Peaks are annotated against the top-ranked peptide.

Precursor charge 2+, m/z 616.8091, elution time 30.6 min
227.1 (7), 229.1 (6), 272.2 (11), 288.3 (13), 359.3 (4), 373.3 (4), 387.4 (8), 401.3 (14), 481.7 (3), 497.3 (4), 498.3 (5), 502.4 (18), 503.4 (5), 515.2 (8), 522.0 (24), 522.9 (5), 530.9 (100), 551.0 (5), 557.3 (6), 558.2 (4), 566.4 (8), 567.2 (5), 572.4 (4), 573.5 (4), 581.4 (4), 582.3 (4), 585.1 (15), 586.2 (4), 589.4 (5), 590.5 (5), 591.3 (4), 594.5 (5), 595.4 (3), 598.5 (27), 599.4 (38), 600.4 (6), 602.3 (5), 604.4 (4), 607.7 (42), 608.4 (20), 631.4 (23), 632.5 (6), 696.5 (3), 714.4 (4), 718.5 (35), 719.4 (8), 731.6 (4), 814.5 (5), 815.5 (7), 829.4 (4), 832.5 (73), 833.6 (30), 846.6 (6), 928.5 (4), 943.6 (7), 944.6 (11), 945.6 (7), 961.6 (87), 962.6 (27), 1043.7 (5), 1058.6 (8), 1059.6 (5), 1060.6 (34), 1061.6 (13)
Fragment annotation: 530.9 y9++ | 961.6 y8+ | 832.5 y7+ | 607.7 prec-H2O++ | 718.5 y6+ | 1060.6 y9+ | 833.6 y7+ M+1 | 962.6 y8+ M+1 | 522.0 y9-H2O++ | 631.4 y5+ | 502.4 y4+ | 401.3 b4+ | 288.3 y2+ | 1061.6 y9+ M+1 | 944.6 y8-NH3+ | 272.2 b3+ | 1058.6 b10+ | 515.2 b5+ | 387.4 y3+ | 719.4 y6+ M+1 | 566.4 y10++ | 815.5 y7-NH3+ | 632.5 y5+ M+1 | 498.3 b5-NH3+ | 814.5 y7-H2O+ | 1059.6 b10+ M+1 | 503.4 y4+ M+1 | 1043.7 y9-NH3+ | 602.3 b6+ | 928.5 b9-NH3+ | 714.4 b7-NH3+ | 373.3 a4+ | 497.3 b5-H2O+ | 829.4 b8-NH3+
Top candidate: TAVENSEDVIR (high, 99%)
Modifications: none | Chemical formula: C50H85N15O21 | Monoisotopic mass: 1231.6044 Da | Error: -0.6 ppm | Intensity explained: 75% | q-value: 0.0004 | Protein's organism: Butyrivibrio fibrisolvens | Precursor neutral mass: 1231.604 Da | Residues whose order the peaks leave open: none

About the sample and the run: Digestion was done with trypsin. The fragmentation method was CID. Low-resolution MS/MS; allow 0.5 m/z on fragment masses.